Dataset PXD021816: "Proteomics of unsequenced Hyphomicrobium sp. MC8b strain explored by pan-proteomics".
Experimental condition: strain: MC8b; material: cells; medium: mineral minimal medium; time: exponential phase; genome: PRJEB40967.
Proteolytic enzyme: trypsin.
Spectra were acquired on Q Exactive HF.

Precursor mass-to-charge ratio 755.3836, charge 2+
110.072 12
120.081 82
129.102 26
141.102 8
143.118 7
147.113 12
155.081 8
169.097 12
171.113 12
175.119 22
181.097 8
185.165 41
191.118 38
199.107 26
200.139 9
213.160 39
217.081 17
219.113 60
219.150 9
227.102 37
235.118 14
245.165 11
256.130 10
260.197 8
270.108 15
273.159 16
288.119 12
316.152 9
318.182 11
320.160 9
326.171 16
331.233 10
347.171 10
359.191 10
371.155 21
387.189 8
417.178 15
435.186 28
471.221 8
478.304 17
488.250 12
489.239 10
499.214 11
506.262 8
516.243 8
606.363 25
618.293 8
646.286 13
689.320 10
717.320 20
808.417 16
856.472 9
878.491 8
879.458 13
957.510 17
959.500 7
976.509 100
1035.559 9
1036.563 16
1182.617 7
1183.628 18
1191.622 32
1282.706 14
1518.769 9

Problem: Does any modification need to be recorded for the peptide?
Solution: No, nothing to report.

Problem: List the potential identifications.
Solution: FATDVPSADGAFALK
Estimated probability: 0.98

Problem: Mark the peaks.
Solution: {"F immonium": 120.081, "y1-H2O": 129.102, "y1": 147.113, "a2": 191.118, "b2": 219.113, "PSA internal": 256.130, "y2": 260.197, "ATD-H2O internal": 270.108, "ATD internal": 288.119, "TDV internal": 316.152, "b3": 320.160, "y3": 331.233, "GAFA internal": 347.171, "PSAD internal": 371.155, "ATDV internal": 387.189, "b4-H2O": 417.178, "b4": 435.186, "y4": 478.304, "PSADGA internal": 499.214, "b5-H2O": 516.243, "y6": 606.363, "y9": 879.458, "y10": 976.509}

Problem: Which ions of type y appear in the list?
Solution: y1, y2, y3, y4, y6, y9 and y10.

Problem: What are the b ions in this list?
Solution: b2, b3 and b4.

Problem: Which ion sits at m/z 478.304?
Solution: Assignment for m/z 478.304: y4, i.e. the last 4 residues (FALK), charge 1+.